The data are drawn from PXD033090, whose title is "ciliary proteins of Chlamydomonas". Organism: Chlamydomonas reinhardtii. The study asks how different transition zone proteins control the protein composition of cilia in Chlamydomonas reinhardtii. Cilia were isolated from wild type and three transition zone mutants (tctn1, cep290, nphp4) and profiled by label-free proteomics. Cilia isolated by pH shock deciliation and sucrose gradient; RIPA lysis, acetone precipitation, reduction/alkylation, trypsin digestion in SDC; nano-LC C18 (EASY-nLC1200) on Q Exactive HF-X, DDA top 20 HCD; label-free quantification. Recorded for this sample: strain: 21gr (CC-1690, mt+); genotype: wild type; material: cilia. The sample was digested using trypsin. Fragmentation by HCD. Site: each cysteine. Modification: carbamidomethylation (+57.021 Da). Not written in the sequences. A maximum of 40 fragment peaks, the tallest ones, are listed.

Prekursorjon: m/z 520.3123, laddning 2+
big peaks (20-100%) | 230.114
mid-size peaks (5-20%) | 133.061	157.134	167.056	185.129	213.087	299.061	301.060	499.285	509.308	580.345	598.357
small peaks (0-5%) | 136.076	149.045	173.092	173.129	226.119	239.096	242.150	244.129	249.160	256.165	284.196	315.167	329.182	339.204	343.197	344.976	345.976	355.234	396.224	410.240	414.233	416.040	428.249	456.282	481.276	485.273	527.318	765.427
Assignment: ALATAAVIVPN
How sure: secure, 99%
Not ruled out: none
Modifications: none; Elemental formula: C47H82N12O14; Theoretical neutral mass: 1038.6073 Da; Precursor error: +2.6 ppm; Share of listed intensity explained: 73%; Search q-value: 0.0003; Specificity: one end was not made by the enzyme; Stretches of unproven order: A1-L2, T4-A5
Matched peaks:
  133.06 y1
  157.13 a2
  173.09 internal-AT
  185.13 b2
  213.09 y2-NH3
  226.12 internal-ATA-H2O
  230.11 y2
  242.15 internal-AAV
  244.13 internal-ATA
  256.17 b3
  284.20 internal-AVI
  315.17 internal-ATAA
  329.18 y3
  339.20 b4-H2O
  343.20 internal-TAAV
  355.23 internal-AAVI
  410.24 b5-H2O
  428.25 b5
  481.28 b6-H2O
  499.29 b6
  580.35 b7-H2O
  598.36 b7